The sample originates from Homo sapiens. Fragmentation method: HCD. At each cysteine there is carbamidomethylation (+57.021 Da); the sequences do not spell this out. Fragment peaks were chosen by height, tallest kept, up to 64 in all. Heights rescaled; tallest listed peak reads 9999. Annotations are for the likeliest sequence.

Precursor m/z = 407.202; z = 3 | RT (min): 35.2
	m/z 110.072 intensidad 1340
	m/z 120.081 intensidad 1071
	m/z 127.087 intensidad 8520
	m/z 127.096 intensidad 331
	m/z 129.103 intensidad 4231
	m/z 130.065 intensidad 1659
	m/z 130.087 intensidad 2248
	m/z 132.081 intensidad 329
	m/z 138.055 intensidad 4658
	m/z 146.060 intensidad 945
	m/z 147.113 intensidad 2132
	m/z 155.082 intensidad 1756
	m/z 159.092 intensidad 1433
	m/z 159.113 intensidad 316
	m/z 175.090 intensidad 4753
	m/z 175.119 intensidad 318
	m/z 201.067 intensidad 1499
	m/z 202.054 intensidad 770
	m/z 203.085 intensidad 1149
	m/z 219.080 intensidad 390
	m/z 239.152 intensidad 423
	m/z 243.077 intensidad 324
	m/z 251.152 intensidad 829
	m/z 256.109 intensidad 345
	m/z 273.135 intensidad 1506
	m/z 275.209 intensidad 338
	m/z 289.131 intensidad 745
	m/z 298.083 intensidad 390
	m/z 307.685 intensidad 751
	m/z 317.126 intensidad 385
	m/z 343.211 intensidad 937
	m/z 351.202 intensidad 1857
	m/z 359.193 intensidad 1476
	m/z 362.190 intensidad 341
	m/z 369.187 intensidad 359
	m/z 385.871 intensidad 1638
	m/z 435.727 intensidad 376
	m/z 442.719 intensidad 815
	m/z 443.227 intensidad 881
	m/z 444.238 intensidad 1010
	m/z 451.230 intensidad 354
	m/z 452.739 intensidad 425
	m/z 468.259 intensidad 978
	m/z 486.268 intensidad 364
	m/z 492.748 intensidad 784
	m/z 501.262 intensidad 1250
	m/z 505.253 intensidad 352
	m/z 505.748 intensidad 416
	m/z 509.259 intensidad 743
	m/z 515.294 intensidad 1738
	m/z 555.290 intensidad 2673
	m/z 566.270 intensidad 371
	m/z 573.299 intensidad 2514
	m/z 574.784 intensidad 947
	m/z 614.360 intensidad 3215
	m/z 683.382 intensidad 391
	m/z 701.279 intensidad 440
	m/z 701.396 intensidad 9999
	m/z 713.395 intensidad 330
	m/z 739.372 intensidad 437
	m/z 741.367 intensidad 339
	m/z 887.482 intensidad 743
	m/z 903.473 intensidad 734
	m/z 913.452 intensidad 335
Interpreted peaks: 129.103: y1-H2O, 130.087: y1-NH3, 147.113: y1, 155.082: b2-CH4SO, 159.092: Imm-W, 201.067: b2-H2O, 219.080: b2, 307.685: y5^2+, 343.211: internal SVR, 351.202: y6^2+, 359.193: y3, 369.187: internal RPD, 385.871: precursor-CH4SO^3+, 435.727: y7-NH3^2+, 444.238: y7^2+, 468.259: internal VRPD, 492.748: y8-NH3^2+, 501.262: y8^2+, 515.294: y4, 566.270: y9-NH3^2+, 574.784: y9^2+, 614.360: y5, 683.382: y6-H2O, 701.396: y6, 887.482: y7
Best candidate: AM(ox)NWSVRPDK, 0.99
Monoisotopic mass: 1218.5815 Da | Matched intensity: 49% | Bond coverage: 8 of 9 | Protein match: DDB1- and CUL4-associated factor 7 (DCAF7, P61962) | Protein positions: 21-30